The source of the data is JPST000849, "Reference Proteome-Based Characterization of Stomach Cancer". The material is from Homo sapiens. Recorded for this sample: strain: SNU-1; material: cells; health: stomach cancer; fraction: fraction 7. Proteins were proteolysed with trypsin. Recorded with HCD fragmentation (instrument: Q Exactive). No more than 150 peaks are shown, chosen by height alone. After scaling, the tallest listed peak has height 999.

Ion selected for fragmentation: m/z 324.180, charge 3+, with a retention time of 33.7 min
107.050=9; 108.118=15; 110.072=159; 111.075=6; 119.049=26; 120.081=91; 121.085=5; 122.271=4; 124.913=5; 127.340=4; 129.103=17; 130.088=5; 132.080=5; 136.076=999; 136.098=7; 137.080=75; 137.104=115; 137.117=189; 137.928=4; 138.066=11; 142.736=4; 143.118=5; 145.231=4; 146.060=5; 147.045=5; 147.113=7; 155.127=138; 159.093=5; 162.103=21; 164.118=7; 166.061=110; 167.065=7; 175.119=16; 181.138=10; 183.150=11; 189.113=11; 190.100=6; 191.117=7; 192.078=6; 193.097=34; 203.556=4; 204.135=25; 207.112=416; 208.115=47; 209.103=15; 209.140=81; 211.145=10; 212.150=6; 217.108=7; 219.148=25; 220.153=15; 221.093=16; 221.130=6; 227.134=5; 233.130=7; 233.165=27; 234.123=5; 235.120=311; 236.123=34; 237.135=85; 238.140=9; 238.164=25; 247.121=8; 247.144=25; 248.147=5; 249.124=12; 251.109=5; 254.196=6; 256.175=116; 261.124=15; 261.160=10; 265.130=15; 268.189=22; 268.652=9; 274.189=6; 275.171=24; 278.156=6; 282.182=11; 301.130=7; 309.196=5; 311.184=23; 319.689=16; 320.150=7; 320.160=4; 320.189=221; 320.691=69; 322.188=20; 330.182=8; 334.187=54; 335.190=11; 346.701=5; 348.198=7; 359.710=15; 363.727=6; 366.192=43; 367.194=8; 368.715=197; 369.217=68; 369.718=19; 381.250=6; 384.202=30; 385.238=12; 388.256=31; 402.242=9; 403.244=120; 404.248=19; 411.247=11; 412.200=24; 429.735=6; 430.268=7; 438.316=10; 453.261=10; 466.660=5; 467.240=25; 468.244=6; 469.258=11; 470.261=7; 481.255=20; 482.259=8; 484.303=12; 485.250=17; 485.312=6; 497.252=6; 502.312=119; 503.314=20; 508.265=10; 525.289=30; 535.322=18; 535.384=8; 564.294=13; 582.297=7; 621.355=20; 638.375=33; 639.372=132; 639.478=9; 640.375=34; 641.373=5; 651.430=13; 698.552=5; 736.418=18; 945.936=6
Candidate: AYPHVFTK[Label:13C(6)15N(2)]
Assignment confidence: confident
Mods: a heavy SILAC label on K8; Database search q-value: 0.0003; Taxon: Homo sapiens; Measured neutral mass: 969.518 Da; Residues whose order the peaks leave open: A1-Y2
Assignments: y(1) at 155.127 | y(2) at 256.175 | y(3) at 403.244 | y(4) at 502.312 | y(5) at 639.372 | y(5)++ at 320.189 | y(6) at 736.418 | y(6)++ at 368.715 | y(1)-H2O at 137.117 | y(2)-H2O at 238.164 | y(4)-H2O at 484.303 | y(5)-H2O at 621.355 | y(5)-H2O++ at 311.184 | y(6)-H2O++ at 359.710 | a(2) at 207.112 | internal-HV-CO at 209.140 | internal-VF-CO at 219.148 | internal-FT-CO at 221.130 | internal-YP-CO at 233.130 | internal-PH at 235.120 | internal-HV at 237.135 | internal-VF at 247.144 | internal-FT at 249.124 | internal-YP at 261.124 | internal-PHV at 334.187 | internal-HVF at 384.202 | internal-PHVF at 481.255 | internal-HVFT at 485.250 | internal-YPHV at 497.252 | imm H at 110.072 | imm F at 120.081 | imm Y at 136.076 | imm H 13C at 111.075 | imm F 13C at 121.085 | imm Y 13C at 137.080 | a(2) 13C at 208.115 | internal-PH 13C at 236.123 | internal-HV 13C at 238.140 | internal-VF 13C at 248.147 | y(5)++ 13C at 320.691 | internal-PHV 13C at 335.190 | y(6)++ 13C at 369.217 | y(6)++ 13C2 at 369.718 | y(3) 13C at 404.248 | internal-PHVF 13C at 482.259 | y(4) 13C at 503.314 | y(5) 13C at 640.375 | y(5) 13C2 at 641.373